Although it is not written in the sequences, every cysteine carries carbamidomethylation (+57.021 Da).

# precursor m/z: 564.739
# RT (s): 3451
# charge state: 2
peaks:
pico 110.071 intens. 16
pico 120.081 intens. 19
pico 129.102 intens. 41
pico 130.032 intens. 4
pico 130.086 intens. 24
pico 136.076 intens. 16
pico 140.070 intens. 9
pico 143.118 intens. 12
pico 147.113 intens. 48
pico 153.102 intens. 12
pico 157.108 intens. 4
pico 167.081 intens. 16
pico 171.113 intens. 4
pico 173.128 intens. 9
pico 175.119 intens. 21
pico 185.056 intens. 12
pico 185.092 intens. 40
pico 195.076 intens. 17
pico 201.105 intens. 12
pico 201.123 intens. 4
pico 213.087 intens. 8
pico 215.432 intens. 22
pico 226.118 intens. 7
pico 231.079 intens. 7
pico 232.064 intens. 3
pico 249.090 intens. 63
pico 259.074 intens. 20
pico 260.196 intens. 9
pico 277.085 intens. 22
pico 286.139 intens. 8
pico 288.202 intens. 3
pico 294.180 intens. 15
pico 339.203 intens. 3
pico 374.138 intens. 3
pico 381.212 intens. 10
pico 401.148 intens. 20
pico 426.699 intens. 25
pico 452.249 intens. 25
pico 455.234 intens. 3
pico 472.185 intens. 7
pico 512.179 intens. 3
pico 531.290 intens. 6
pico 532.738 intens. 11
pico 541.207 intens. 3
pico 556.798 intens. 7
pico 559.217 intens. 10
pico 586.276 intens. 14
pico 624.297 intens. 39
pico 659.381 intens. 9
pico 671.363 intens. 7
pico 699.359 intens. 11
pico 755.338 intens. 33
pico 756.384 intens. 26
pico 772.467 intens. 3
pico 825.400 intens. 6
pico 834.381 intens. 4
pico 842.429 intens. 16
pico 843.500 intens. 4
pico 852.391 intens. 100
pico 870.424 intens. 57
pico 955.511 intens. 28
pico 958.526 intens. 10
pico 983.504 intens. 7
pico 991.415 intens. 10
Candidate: M[+15.9949]EPMGDASFK
Match confidence: firm
Mods: oxidation on M1
Formula: C47H73N11O17S2
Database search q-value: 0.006
Precursor neutral mass: 1127.463 Da
Order not shown by the fragments: M1-E2, G5-D6
Fragment matches: 120.08 Imm-F, 129.10 y1-H2O, 130.09 y1-NH3, 147.11 y1, 213.09 b2-CH4SO, 249.09 a2, 259.07 b2-H2O, 277.09 b2, 294.18 y2, 374.14 b3, 381.21 y3, 401.15 internal PMGD, 426.70 y8^2+, 452.25 y4, 472.19 internal PMGDA, 532.74 p-CH4SO^2+, 559.22 internal PMGDAS, 624.30 y6, 755.34 y7, 834.38 y8-H2O, 852.39 y8

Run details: Experimental condition: organism: microbial mat metagenome (Epsilon- and Gammaproteobacteria); material: filamentous microbial biofilm; setting: shallow-water marine gas vent, about 3 m depth; extract: total protein, Laemmli buffer and urea, in-gel trypsin digest; method: label-free nanoLC-MS/MS, C18, Q Exactive HF, data-dependent acquisition. The enzyme used for digestion was trypsin.